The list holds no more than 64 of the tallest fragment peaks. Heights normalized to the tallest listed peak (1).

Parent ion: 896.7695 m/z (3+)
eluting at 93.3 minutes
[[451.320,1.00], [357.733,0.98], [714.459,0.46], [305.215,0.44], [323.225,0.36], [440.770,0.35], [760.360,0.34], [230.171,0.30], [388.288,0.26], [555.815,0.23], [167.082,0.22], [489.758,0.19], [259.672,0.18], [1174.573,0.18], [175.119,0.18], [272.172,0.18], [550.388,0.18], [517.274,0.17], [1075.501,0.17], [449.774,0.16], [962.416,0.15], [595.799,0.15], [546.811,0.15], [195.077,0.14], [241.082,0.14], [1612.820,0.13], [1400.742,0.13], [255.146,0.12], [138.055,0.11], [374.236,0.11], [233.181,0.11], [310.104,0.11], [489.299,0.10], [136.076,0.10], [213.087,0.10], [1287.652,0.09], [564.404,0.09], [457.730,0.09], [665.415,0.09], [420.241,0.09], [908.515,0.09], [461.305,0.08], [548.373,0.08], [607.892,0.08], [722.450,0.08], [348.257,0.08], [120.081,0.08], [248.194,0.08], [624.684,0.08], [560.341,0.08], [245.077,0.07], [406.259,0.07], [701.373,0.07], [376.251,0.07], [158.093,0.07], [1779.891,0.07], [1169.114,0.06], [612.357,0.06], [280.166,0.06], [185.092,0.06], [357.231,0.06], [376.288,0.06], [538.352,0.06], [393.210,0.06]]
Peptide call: [TMTpro]-GRLT[Phospho]PS[Phospho]PDIIVLSDNEASSPR, 99%
Molecular formula: C102[13C]7H185N29[15N]2O43P2
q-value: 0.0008
From protein: Transcriptional repressor p66-beta (Gatad2b, Q8VHR5)
Protein positions: 118-138
Measured neutral mass: 2687.287 Da
Residues whose order the peaks leave open: G1-R2, L3-S6, P7-D8, S13-D14, N15-E16, A17-S19
Peak annotations: {"y1": 175.119, "y2": 272.172, "y5": 517.274, "y7": 760.360, "y9": 962.416, "y10": 1075.501, "y11": 1174.573, "y12": 1287.652, "y13": 1400.742, "y15": 1612.820, "b2 2+": 259.672, "y1-NH3": 158.093, "y2-NH3": 255.146, "b4-H3PO4": 714.459, "b4-H3PO4 2+": 357.733, "b5-H3PO4 2+": 406.259, "b6-H3PO4 2+": 489.758, "b8-H3PO4 2+": 595.799, "whole tag": 305.215}

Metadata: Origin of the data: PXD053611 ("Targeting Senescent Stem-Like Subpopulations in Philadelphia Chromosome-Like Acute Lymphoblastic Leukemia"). Organism: Mus musculus. Digestion protease: trypsin. Mass spectrometer: Q Exactive HF. Fragmentation method: HCD.